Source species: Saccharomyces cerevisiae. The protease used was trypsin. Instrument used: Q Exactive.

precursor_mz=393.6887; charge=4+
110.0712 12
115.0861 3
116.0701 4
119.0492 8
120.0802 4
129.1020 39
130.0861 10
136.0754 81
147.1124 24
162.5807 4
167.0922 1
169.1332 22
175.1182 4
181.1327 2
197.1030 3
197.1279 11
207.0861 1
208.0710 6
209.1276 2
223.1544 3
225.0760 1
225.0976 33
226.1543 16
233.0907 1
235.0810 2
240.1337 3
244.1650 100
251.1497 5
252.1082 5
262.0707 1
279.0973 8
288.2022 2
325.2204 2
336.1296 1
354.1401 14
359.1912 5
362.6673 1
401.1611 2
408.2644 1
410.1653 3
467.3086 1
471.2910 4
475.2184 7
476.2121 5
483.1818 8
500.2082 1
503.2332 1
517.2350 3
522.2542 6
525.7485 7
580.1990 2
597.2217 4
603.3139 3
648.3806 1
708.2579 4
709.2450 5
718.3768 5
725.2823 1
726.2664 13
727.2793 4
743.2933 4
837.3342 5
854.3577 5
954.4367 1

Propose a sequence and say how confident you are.
SHEENEKPVYDPK
Certainty: secure, 99%

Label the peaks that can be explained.
y1 at 147.1124, y2 at 244.1650, y3 at 359.1912, y4 at 522.2542, y6 at 718.3768, b2 at 225.0976, b3 at 354.1401, b4 at 483.1818, b5 at 597.2217, b6 at 726.2664, b7 at 854.3577, b8^2 at 476.2121, b9^2 at 525.7485, y1-H2O at 129.1020, y1-NH3 at 130.0861, y2-H2O at 226.1543, y5-H2O at 603.3139, b2-H2O at 207.0861, b3-H2O at 336.1296, b4-H2O^2 at 233.0907, b5-NH3 at 580.1990, b6-H2O at 708.2579, b6-NH3 at 709.2450, b7-NH3 at 837.3342, b9-NH3^2 at 517.2350, a2 at 197.1030, internal PV-CO at 169.1332, internal PV at 197.1279, internal YD at 279.0973, internal KPV at 325.2204, internal PVYD at 475.2184, immonium H at 110.0712, immonium Y at 136.0754

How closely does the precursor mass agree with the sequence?
Computed m/z 393.6889, giving -0.4 ppm error.

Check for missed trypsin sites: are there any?
Zero.

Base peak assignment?
The ion observed at m/z 244.1650 is y2. It represents the last 2 residues (PK), charge 1+.

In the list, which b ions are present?
b2, b3, b4, b5, b6, b7, b8 and b9.